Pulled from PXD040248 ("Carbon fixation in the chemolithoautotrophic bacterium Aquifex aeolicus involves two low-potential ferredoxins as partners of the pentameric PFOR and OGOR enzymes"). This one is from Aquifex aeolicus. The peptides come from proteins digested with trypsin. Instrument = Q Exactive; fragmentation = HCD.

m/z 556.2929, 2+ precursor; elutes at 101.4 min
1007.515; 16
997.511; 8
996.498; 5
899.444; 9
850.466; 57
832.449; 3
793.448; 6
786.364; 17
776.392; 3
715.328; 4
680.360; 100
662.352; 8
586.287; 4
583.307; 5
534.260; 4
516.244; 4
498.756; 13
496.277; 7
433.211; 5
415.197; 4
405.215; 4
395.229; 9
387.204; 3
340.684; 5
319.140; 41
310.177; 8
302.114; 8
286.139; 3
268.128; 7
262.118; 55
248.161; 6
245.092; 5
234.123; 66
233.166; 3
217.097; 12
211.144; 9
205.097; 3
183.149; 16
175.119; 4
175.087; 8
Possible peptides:
#1 NFGLPSTFTK	very strong
PTMs: none | Chemical formula: C52H78N12O15 | Theoretical neutral mass: 1110.5710 Da | Explained intensity: 77% | Bonds covered: 7 of 9 | Protein match: Fumarate reductase iron-sulfur subunit (frdB2, O66892) | Location: 148-157 | Taxon: Aquifex aeolicus | Residues the ladder does not order: N1-F2, T9-K10
Assignments: {"248.161": "y2", "395.229": "y3", "496.277": "y4", "583.307": "y5", "680.360": "y6", "340.684": "y6(2+)", "793.448": "y7", "850.466": "y8", "262.118": "b2", "319.140": "b3", "662.352": "y6-H2O", "832.449": "y8-H2O", "245.092": "b2-NH3", "302.114": "b3-NH3", "415.197": "b4-NH3", "234.123": "a2", "183.149": "int. LP-CO", "205.097": "int. FG", "211.144": "int. LP", "268.128": "int. PST-H2O", "286.139": "int. PST", "433.211": "int. PSTF"}